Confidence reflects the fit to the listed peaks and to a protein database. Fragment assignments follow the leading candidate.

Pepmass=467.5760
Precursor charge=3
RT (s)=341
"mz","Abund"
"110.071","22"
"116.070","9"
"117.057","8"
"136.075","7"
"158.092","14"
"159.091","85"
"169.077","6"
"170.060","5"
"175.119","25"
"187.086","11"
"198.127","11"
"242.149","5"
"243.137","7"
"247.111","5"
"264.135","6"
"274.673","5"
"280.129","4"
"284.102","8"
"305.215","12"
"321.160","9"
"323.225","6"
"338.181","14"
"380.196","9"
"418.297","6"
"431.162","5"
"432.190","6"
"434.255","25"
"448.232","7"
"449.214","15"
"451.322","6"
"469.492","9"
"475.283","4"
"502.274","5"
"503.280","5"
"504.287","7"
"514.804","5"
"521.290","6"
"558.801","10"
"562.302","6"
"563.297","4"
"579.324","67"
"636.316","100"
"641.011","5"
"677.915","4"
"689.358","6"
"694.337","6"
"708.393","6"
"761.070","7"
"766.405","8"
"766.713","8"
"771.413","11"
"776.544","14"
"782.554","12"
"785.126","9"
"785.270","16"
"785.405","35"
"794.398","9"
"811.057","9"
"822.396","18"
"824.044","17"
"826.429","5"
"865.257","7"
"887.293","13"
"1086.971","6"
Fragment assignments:
ion	m/z
b3	636.316
immonium W	159.091
y4	579.324
y1	175.119
b1	434.255
b4	822.396
y3-17	449.214
y2	338.181
y1-17	158.092
intact tag	305.215
a4	794.398
y2-17	321.160
y3-18	448.232
immonium Y	136.075
y4-17	562.302
b2	521.290
b2-18	503.280
internal-LQ	242.149
Plausible peptides:
1) [+304.2071]-ESDWLQYR - 0.99
Modifications: a TMTpro tag on the N-terminus
Theoretical neutral mass: 1399.7057 Da
Share of listed intensity explained: 52%
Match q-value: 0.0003
From protein: Amphiphysin (AMPH, P49418)
Residues: 670-677
Organism: Homo sapiens
Order not shown by the fragments: L5-Q6

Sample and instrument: Biological source: Homo sapiens. Recorded for this sample: run type: fraction series; material: spinal cord tissue; extract: high-pH reversed-phase peptide fraction; fraction: 62. Protein digestion was performed with trypsin. MS instrument: Orbitrap Astral | fragmentation: HCD.